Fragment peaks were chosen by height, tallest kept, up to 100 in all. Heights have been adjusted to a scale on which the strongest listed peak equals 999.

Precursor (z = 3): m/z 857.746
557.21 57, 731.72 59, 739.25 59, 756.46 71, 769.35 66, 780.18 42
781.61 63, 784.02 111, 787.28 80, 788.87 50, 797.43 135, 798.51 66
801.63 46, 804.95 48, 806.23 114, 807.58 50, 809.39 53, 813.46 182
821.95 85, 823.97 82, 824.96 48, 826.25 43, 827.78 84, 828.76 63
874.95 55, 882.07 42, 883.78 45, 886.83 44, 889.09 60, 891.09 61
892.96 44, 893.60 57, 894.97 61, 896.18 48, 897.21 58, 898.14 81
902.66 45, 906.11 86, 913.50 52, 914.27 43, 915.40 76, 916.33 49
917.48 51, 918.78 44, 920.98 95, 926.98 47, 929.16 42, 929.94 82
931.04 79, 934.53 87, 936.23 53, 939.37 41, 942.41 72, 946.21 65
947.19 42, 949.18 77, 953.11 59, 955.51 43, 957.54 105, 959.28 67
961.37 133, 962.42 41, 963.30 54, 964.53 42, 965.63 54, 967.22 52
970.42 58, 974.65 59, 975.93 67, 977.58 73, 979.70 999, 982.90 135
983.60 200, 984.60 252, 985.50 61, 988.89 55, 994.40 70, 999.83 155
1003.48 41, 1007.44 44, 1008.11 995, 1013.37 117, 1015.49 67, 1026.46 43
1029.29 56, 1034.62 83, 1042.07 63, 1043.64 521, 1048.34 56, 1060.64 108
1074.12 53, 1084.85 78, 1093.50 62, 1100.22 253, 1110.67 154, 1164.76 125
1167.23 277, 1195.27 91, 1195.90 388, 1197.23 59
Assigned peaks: y18++ 1008.11, y19++ 1043.64, b23++ 1195.90, b22++ 1167.23, y20++ 1100.22, b21++ 1110.67, y8 961.37, y21++ 1164.76, b10 1013.37, b16++ 806.23, y9 1060.64, b18++ 920.98, y19-H2O++ 1034.62, b6 557.21, y8 isotope 962.42
Candidate: DGAELAPEMVEKAGLVDDLEHLGY
Assignment confidence: high, 99%
Theoretical neutral mass: 2570.2210 Da | Bond coverage: 11 of 23 | Protein match: Arginase (aru1, Q10066) | Taxon: Schizosaccharomyces pombe | Observed mass: 2570.216 Da | Stretches of unproven order: D1-A3, P7-V10, E11-L15, L19-H21

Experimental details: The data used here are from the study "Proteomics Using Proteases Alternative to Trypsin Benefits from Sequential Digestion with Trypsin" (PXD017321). Taxonomy: Schizosaccharomyces pombe OY26. Sample details: strain: oy26; material: whole cell lysate; extract: in-gel digest with AspN. Proteins were digested with Asp-N. Recorded with CID fragmentation (instrument: LTQ Orbitrap Elite). Low-resolution MS/MS; allow 0.5 m/z on fragment masses.